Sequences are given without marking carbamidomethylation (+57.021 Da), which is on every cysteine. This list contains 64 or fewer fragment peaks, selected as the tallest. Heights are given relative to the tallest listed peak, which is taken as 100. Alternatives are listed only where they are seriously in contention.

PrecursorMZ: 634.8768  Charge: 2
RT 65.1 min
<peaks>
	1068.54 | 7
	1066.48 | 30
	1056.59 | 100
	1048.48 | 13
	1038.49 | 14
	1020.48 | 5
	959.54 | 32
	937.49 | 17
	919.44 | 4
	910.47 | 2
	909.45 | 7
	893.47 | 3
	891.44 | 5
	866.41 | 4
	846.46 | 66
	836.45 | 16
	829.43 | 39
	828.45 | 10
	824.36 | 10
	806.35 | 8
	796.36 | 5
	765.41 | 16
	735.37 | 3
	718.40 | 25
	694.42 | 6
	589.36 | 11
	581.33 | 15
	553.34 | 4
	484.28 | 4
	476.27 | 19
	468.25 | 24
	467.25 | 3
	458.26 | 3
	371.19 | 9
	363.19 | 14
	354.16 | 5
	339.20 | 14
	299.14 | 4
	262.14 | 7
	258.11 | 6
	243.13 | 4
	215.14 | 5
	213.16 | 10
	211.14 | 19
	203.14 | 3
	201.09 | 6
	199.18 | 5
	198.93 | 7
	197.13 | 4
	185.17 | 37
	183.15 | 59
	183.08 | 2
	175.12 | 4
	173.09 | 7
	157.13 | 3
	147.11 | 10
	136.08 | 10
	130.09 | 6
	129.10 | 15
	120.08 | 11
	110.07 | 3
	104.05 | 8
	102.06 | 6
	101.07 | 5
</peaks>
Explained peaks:
y1 147.11
y2 262.14
y3 363.19
y4 476.27
y5 589.36
y6 718.40
y7 846.46
y8 959.54
y9 1056.59
b2 213.16
y1-H2O 129.10
y1-NH3 130.09
y4-H2O 458.26
y7-H2O 828.45
y7-NH3 829.43
a2 185.17
internal-LP-CO 183.15
internal-LT-H2O 197.13
internal-LP 211.14
internal-LT 215.14
internal-EI 243.13
internal-QE 258.11
internal-PIQ 339.20
internal-IQE 371.19
internal-PIQE 468.25
internal-IQEI 484.28
internal-PIQEI 581.33
internal-PIQEIL 694.42
immonium Q 101.07
immonium E 102.06
Ranking:
1. VLPIQEILTDK (99%)
Mass error: +0.2 ppm; Bond coverage: 9 of 10; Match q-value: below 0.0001; Measured neutral mass: 1267.739 Da

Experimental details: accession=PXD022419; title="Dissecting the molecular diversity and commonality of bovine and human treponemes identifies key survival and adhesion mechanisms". Recorded for this sample: organism: Treponema phagedenis; material: cell pellet. The protease here was trypsin. Note that the instrument was Q Exactive.